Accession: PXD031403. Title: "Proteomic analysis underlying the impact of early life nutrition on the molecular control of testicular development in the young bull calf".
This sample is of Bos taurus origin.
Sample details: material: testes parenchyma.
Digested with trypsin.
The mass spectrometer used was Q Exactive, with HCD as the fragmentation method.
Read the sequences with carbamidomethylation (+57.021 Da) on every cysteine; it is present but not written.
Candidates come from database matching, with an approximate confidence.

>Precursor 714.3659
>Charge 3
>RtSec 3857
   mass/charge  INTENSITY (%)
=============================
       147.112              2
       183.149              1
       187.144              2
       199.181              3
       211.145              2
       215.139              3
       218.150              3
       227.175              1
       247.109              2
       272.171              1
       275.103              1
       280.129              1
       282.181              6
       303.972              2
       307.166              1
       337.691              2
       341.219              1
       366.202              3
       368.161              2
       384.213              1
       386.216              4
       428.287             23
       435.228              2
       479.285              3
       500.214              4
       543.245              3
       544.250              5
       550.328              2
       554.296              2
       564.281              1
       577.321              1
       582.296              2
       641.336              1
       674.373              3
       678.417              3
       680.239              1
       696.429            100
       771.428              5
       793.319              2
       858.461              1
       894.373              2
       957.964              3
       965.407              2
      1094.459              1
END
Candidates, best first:
#1 LLPSVWAGSEDGASPPPAHPR (confidence 0.90)
PTMs: none
Theoretical neutral mass: 2140.0702 Da
Precursor error: +2.7 ppm
Protein's organism: Bos taurus
Precursor neutral mass: 2140.076 Da
Order not shown by the fragments: P3-A13, P17-H19, P20-R21
Peak assignments: 771.43 is y7; 386.22 is y7++; 199.18 is a2; 674.37 is y6; 957.96 is y19++; 337.69 is y6++; 858.46 is y8; 272.17 is y2; 227.18 is b2; 577.32 is y5